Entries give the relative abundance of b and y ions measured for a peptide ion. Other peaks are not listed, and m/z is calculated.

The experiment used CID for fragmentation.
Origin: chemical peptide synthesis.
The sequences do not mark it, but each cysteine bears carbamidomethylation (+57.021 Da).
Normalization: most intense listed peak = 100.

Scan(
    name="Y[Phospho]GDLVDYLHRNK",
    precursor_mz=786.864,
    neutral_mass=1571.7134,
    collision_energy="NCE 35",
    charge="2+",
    mzs=np.array([261.16, 301.06, 416.09, 417.26, 473.25, 522.78, 529.17, 554.32, 578.74, 579.32, 628.24, 636.84, 656.79, 665.35, 667.40, 713.81, 743.26, 830.46, 906.33, 945.49, 1019.41, 1044.56, 1156.47, 1157.64, 1312.57, 1426.62]),
    intensities=np.array([5, 49, 20, 21, 4, 8, 21, 46, 1, 85, 35, 18, 13, 8, 28, 40, 33, 100, 9, 63, 12, 13, 24, 10, 9, 2]),
    label=["y_2", "b_2", "b_3", "y_3", "y_7++", "y_8++", "b_4", "y_4", "b_9++", "y_9++", "b_5", "y_10++", "b_10++", "y_11++", "y_5", "b_11++", "b_6", "y_6", "b_7", "y_7", "b_8", "y_8", "b_9", "y_9", "b_10", "b_11"]
)

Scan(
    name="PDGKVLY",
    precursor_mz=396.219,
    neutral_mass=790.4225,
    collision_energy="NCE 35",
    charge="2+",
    mzs=np.array([182.08, 199.61, 213.09, 249.14, 270.11, 290.18, 295.17, 305.68, 347.69, 398.20, 497.27, 522.33, 579.35, 610.36, 694.38]),
    intensities=np.array([72, 2, 33, 6, 6, 7, 22, 61, 3, 4, 20, 11, 100, 64, 74]),
    label=["y_1", "b_4++", "b_2", "b_5++", "b_3", "y_5++", "y_2", "b_6++", "y_6++", "b_4", "b_5", "y_4", "y_5", "b_6", "y_6"]
)

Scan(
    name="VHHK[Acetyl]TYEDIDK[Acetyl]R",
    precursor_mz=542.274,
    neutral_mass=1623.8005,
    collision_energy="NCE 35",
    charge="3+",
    mzs=np.array([175.12, 237.13, 272.65, 287.17, 323.18, 344.68, 345.22, 374.19, 404.71, 409.21, 460.25, 469.23, 490.74, 526.74, 573.34, 583.29, 626.31, 640.80, 645.35, 688.36, 694.84, 725.85, 763.37, 808.41, 817.41, 937.45, 980.47, 1052.48]),
    intensities=np.array([2, 6, 1, 5, 8, 2, 21, 5, 24, 3, 92, 84, 12, 100, 32, 57, 4, 18, 12, 67, 11, 3, 3, 8, 25, 6, 5, 7]),
    label=["y_1", "b_2", "b_4++", "y_4++", "b_5++", "y_5++", "y_2", "b_3", "b_6++", "y_6++", "y_3", "b_7++", "y_7++", "b_8++", "y_4", "b_9++", "y_9++", "b_10++", "b_5", "y_5", "y_10++", "b_11++", "y_11++", "b_6", "y_6", "b_7", "y_7", "b_8"]
)

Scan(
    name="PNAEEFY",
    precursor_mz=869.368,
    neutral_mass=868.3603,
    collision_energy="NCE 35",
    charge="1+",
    mzs=np.array([283.14, 329.15, 412.18, 458.19, 541.23, 587.23, 658.27, 688.29, 772.31]),
    intensities=np.array([8, 2, 26, 3, 48, 8, 3, 100, 1]),
    label=["b_3", "y_2", "b_4", "y_3", "b_5", "y_4", "y_5", "b_6", "y_6"]
)

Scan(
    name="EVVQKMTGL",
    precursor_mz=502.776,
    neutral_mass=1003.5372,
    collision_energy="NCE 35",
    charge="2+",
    mzs=np.array([189.12, 229.12, 290.17, 328.19, 339.19, 388.72, 421.21, 437.23, 438.25, 456.25, 549.31, 677.37, 715.38, 776.43, 816.43, 873.45]),
    intensities=np.array([30, 22, 30, 9, 17, 100, 13, 26, 39, 9, 87, 65, 9, 39, 17, 9]),
    label=["y_2", "b_2", "y_3", "b_3", "y_6++", "y_7++", "y_4", "b_8++", "y_8++", "b_4", "y_5", "y_6", "b_6", "y_7", "b_7", "b_8"]
)

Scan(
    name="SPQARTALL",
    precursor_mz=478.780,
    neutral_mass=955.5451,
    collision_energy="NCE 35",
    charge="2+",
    mzs=np.array([185.09, 245.19, 287.19, 313.15, 316.22, 321.17, 356.69, 384.19, 386.74, 413.23, 417.27, 435.26, 540.29, 573.37, 641.34, 644.41, 712.37, 772.47, 825.46]),
    intensities=np.array([6, 19, 2, 6, 2, 1, 10, 5, 28, 100, 5, 42, 6, 5, 4, 17, 30, 14, 24]),
    label=["b_2", "y_2", "y_5++", "b_3", "y_3", "b_6++", "b_7++", "b_4", "y_7++", "b_8++", "y_4", "y_8++", "b_5", "y_5", "b_6", "y_6", "b_7", "y_7", "b_8"]
)

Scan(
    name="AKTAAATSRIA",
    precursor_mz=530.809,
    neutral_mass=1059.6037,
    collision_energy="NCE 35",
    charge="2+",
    mzs=np.array([200.14, 301.19, 359.24, 372.22, 429.74, 431.24, 443.26, 446.27, 486.29, 495.29, 514.30, 547.32, 618.36, 689.39, 702.38, 760.43, 858.48, 861.48]),
    intensities=np.array([6, 2, 2, 4, 13, 2, 6, 4, 21, 4, 100, 11, 15, 12, 2, 13, 2, 31]),
    label=["b_2", "b_3", "y_3", "b_4", "b_9++", "y_9++", "b_5", "y_4", "b_10++", "y_10++", "b_6", "y_5", "y_6", "y_7", "b_8", "y_8", "b_9", "y_9"]
)